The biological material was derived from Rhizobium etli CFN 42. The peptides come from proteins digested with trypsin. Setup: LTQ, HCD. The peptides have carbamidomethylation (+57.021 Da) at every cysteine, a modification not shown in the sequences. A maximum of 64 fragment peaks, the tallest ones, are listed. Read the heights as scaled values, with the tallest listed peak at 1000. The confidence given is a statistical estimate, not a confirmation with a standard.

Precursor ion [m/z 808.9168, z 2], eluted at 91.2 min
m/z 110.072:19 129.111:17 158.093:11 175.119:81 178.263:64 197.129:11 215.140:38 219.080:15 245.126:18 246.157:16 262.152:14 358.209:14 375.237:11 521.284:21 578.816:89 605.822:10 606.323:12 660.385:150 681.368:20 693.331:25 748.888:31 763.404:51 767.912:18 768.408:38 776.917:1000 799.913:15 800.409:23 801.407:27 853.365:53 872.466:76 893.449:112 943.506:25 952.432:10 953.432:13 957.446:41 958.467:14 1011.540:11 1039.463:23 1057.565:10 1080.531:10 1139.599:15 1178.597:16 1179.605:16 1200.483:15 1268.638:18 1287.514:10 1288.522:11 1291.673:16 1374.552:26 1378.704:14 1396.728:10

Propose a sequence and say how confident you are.
1. AM[+15.9949]IEQRPDWVLSR (prob. 0.99)

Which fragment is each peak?
precursor-CH4SO++ = 776.92, y5+ = 660.39, b8-CH4SO+ = 893.45, y9++ = 578.82, y1+ = 175.12, y7+ = 872.47, b8+ = 957.45, precursor-NH3++ = 800.41, b6-CH4SO+ = 681.37, y2-NH3+ = 245.13, y10-NH3+ = 1268.64, b10-CH4SO+ isotope = 1179.61, b10-CH4SO+ = 1178.60, b2+ = 219.08, precursor-H2O++ = 799.91, y9-NH3+ = 1139.60, y3-NH3+ = 358.21, y2+ = 262.15, y3+ = 375.24, y8-NH3+ = 1011.54, y1-NH3+ = 158.09

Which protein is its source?
Isoleucine--tRNA ligase (ileS, Q2KBZ3), residues 494 to 506.

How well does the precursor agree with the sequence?
Taking 808.9143 as the calculated m/z, the error equals +3.1 ppm.

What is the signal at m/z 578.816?
That peak, m/z 578.816, is y9++: the last 9 residues (QRPDWVLSR), charge 2+.

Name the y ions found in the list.
y1, y2, y3, y5, y7 and y9.